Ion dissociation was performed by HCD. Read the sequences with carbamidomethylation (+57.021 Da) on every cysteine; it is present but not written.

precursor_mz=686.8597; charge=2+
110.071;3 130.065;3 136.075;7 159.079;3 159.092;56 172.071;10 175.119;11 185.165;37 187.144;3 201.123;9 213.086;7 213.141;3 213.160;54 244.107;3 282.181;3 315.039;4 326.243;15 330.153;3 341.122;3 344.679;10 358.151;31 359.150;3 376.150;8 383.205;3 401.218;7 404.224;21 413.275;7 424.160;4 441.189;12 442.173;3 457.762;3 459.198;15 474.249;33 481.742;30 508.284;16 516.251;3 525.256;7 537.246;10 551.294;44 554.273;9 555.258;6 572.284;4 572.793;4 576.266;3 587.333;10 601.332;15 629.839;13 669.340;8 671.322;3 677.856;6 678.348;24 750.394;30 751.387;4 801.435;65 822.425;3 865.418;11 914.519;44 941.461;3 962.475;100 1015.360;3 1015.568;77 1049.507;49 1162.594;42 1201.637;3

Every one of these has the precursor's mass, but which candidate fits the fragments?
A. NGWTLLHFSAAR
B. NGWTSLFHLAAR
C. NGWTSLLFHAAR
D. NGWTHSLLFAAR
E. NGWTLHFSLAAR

A

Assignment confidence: 99%
Ions assigned: y9 1015.568 | y7 801.435 | immonium W 159.092 | y8 914.519 | y5 551.294 | b3 358.151 | precursor-NH3++ 678.348 | y4 404.224 | y9++ 508.284 | b4 459.198 | y10++ 601.332 | y11++ 629.839 | b4-H2O 441.189 | y1 175.119 | b2 172.071 | y6++ 344.679 | b5-H2O 554.273 | y7++ 401.218 | b5-NH3 555.258 | precursor-H2O++ 677.856 | b5 572.284 | b7 822.425 | a3 330.153 | b4-NH3 442.173 | immonium H 110.071 | y8++ 457.762 | b3-NH3 341.122 | int(GW) 244.107 | y6-NH3 671.322 | y10 1201.637